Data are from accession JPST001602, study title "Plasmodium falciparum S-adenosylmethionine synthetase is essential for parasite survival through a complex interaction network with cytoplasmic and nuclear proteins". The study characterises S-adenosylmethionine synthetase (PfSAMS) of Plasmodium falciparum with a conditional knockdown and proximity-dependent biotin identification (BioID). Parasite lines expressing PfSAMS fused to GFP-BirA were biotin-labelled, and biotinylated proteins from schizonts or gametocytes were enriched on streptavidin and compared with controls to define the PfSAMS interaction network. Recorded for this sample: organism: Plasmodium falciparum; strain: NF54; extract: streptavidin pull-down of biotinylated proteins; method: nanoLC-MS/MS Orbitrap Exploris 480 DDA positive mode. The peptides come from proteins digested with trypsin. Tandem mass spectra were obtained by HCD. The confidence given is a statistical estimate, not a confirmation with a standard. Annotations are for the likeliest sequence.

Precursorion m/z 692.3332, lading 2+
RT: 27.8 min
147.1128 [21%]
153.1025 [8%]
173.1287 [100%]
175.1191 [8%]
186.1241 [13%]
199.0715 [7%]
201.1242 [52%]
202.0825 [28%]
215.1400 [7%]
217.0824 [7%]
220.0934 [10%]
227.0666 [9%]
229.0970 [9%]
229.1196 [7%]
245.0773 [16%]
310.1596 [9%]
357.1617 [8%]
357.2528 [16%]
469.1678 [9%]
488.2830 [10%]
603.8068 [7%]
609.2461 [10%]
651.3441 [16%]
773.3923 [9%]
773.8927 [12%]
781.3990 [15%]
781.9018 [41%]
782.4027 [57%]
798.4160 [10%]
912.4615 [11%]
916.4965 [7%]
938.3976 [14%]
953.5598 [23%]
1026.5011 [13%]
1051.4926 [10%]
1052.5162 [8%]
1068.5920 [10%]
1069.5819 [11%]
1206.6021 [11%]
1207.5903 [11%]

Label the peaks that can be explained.
147.1128 is y1 +K, 488.2830 is y4 +NNL, 651.3441 is y5 +Y, 798.4160 is y6 +F, 912.4615 is y7 +N, 1026.5011 is y8 +N, 245.0773 is b2 +ED, 227.0666 is b2-H2O, 217.0824 is a2

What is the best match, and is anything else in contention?
1. EDINNFYNNLK | 99%

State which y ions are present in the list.
y1, y4, y5, y6, y7 and y8.

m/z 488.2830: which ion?
At m/z 488.2830 the ion is y4, which denotes the last 4 residues (NNLK), charge 1+.